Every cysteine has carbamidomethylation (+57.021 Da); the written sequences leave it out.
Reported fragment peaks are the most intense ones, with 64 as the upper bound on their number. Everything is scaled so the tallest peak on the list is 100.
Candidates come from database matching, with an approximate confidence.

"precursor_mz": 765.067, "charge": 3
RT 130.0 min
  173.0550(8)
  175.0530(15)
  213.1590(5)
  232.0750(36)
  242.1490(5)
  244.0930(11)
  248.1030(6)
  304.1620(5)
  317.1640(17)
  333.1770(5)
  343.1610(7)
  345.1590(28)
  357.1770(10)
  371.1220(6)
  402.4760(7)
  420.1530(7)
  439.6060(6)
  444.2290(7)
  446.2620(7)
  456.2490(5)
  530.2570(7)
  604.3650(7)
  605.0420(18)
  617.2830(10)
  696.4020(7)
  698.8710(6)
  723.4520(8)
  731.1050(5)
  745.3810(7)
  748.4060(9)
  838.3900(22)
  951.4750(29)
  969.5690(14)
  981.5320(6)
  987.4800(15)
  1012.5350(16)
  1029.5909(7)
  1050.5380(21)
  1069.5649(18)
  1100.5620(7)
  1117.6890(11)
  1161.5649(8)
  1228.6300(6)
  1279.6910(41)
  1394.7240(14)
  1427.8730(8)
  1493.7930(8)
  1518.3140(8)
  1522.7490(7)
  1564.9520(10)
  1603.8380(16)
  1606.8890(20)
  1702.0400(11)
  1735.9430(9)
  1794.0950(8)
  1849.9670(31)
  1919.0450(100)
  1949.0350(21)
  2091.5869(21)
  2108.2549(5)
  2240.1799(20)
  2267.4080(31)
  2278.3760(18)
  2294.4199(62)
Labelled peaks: y12 = 1279.6910, b2 = 232.0750, y17 = 1849.9670, b3 = 345.1590, y18 = 1949.0350, y15 = 1606.8890, y10 = 1069.5649, a3 = 317.1640, y9 = 1012.5350, b1 = 175.0530, y13 = 1394.7240, y5 = 617.2830, int(DQL) = 357.1770, y14 = 1493.7930, y6 = 745.3810, b4 = 444.2290, int(VDQ) = 343.1610, y4 = 530.2570, y2 = 304.1620
Likeliest peptide: (+43.01)-MGLVDQLVDPLGPGIKSPEER [0.90]
Elemental formula: C99H165N27O33S
Calculated monoisotopic mass: 2292.1784 Da
Matched intensity: 34%
Bonds covered: 14 of 20
Protein match: Trifunctional enzyme subunit alpha, mitochondrial (Hadha, Q64428)
Position in protein: 215-235
Protein's organism: Rattus norvegicus

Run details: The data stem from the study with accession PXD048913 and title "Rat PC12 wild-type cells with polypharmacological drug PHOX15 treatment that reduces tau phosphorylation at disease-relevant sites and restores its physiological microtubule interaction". Organism of origin: Rattus norvegicus. The sample was digested using trypsin. Spectra from Q Exactive.